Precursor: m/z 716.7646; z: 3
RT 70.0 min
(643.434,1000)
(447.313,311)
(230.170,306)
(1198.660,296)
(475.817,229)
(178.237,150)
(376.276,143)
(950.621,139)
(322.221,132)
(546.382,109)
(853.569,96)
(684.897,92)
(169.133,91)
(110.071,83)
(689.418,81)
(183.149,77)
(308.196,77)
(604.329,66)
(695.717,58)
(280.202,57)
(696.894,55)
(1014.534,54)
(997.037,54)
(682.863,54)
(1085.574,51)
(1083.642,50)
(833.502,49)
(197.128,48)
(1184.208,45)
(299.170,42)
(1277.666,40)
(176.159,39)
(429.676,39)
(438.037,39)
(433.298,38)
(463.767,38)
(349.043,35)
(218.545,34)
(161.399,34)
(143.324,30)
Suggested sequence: IANALK[TMT6plex]ENDPPIPVAK[TMT6plex]
Posterior probability: 0.99
Molecular formula: C92[13C]8H168N22[15N]2O27; Matched intensity: 71%; Bond coverage: 10 of 15; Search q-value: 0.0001; Order taken from the database: I1-N3, A4-L5, K6-N8
Peak annotations:
- y1, 376.276
- y2, 447.313
- y3, 546.382
- y4, 643.434
- y4^2, 322.221
- y6, 853.569
- y7, 950.621
- y7^2, 475.817
- y11^2, 833.502
- b3, 299.170
- b8, 1083.642
- b9, 1198.660
- b11^2, 696.894
- int. PV-CO, 169.133
- int. PV, 197.128
- int. PPI, 308.196
- whole tag, 230.170

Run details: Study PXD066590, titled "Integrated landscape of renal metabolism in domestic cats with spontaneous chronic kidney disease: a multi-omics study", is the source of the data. The sample is from Felis catus. Conditions of this sample: material: kidney medulla. For digestion, trypsin was used. The instrument used was Orbitrap Fusion Lumos.